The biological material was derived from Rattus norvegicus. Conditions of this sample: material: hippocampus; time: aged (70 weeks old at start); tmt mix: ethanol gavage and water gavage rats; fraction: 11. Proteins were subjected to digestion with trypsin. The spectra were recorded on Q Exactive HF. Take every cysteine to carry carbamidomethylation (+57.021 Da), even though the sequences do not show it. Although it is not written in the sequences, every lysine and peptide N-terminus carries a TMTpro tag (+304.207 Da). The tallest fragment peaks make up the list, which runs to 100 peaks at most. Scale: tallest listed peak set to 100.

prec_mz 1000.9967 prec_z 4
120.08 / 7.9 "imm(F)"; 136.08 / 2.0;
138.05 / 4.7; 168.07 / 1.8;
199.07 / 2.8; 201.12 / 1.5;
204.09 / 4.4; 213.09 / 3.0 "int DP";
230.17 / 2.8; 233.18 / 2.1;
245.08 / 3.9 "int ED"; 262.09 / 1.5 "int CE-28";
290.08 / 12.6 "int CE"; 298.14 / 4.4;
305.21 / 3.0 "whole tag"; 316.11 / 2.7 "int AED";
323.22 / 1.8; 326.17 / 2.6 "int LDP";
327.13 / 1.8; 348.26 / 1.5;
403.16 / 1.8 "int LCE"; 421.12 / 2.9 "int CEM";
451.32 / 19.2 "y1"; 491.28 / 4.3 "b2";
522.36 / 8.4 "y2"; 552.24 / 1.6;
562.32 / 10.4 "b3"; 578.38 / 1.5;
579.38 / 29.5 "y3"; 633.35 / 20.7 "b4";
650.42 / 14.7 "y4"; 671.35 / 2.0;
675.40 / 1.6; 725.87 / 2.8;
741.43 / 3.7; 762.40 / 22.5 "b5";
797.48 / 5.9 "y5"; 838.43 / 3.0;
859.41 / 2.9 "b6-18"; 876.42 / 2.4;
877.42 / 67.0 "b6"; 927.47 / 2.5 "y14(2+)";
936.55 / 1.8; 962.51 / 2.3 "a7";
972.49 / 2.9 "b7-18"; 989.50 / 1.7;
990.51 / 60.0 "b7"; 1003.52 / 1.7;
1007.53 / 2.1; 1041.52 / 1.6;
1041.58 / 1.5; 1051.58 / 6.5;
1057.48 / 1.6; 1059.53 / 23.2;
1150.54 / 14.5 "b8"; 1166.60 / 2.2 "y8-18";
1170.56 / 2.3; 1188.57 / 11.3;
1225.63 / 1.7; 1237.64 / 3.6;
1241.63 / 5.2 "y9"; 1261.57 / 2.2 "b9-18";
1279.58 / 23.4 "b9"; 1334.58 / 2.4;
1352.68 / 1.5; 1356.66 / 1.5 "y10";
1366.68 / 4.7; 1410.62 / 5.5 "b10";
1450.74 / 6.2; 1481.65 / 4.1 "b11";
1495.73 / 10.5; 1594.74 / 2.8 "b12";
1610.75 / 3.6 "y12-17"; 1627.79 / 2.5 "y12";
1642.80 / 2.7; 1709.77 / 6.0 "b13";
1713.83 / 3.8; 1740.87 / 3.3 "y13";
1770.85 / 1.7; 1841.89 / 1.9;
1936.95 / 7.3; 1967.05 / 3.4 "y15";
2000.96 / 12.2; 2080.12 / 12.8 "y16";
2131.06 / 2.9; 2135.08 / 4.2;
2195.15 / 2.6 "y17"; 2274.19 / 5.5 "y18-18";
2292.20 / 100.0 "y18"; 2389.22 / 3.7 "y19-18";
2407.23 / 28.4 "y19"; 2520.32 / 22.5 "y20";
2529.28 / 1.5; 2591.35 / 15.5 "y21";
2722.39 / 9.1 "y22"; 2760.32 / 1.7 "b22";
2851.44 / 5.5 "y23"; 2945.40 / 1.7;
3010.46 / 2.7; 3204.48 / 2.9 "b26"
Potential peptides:
- GEAAEDLCEMALDPDLLLLRDDGEEEFAGAK (secure, 99%)
PTMs: only the fixed ones
Molecular formula: C159[13C]14H276N38[15N]4O61S2
Calculated mass: 3999.9579 Da
Intensity explained: 77%
Cleavages seen: 25 of 30